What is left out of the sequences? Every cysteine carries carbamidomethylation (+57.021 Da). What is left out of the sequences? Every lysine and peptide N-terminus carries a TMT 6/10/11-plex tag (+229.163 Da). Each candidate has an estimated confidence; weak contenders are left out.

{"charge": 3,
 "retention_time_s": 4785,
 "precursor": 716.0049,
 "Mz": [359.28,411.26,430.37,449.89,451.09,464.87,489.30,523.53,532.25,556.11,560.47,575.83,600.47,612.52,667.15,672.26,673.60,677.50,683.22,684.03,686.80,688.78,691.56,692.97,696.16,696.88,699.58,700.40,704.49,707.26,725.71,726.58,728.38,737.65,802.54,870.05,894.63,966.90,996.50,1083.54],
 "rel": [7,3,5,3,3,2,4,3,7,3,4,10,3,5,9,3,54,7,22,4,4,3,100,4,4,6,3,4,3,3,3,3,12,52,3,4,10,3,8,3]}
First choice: SGDLAPPESPSS[Phospho]PGQASPR (75%); else SGDLAPPESPS[Phospho]SPGQASPR (10%); else SGDLAPPESPSSPGQAS[Phospho]PR (5%)
The site of the modification is ambiguous.
Species: Mus musculus
Assignments, taking the likeliest candidate: b5 at 673.60; y14++ at 737.65; y14-H2O++ at 728.38; y11++ at 575.83; b16++ at 894.63; b8 at 996.50; y10++ at 532.25; y3 at 359.28; y4 at 430.37; b3 at 489.30; b9 at 1083.54

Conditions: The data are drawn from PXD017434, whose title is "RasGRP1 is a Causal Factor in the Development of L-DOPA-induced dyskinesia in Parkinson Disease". Species: Mus musculus. Sample details: material: striatum; treatment: L-DOPA; extract: phosphopeptide enrichment (Fe-NTA). Digest: trypsin. Mass spectrometer: Orbitrap Fusion. Fragmentation method: CID. Fragments were measured at unit resolution, so match them within 0.5 m/z.